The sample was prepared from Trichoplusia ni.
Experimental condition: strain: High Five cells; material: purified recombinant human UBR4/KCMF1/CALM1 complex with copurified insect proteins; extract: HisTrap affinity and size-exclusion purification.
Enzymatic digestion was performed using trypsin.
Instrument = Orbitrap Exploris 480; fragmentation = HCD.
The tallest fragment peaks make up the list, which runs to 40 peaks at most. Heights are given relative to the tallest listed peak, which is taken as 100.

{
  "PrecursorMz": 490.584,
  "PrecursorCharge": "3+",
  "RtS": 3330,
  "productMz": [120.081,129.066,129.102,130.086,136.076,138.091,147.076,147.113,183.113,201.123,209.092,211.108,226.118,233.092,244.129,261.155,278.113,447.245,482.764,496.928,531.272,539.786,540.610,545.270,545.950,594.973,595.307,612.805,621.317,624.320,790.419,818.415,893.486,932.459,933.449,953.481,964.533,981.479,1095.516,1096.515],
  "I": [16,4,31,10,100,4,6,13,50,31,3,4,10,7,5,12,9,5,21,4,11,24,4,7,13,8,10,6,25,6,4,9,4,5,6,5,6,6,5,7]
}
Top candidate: EVYNAFRESLNK (0.99)
Mods: none; Calculated mass: 1468.7310 Da; Intensity explained: 65%; Neutral mass: 1468.730 Da
Fragment ions: y1 +K (147.113) | y2 +N (261.155) | y7 (893.486) | y7++ (447.245) | y8++ +A (482.764) | y9++ +N (539.786) | y10++ +Y (621.317) | b9 (1096.515) | y1-H2O (129.102) | y1-NH3 (130.086) | y2-NH3 (244.129) | y9-NH3++ (531.272) | y10-NH3++ (612.805) | b2-H2O (211.108) | a2 (201.123) | int(YN) (278.113) | imm F (120.081) | imm Y (136.076)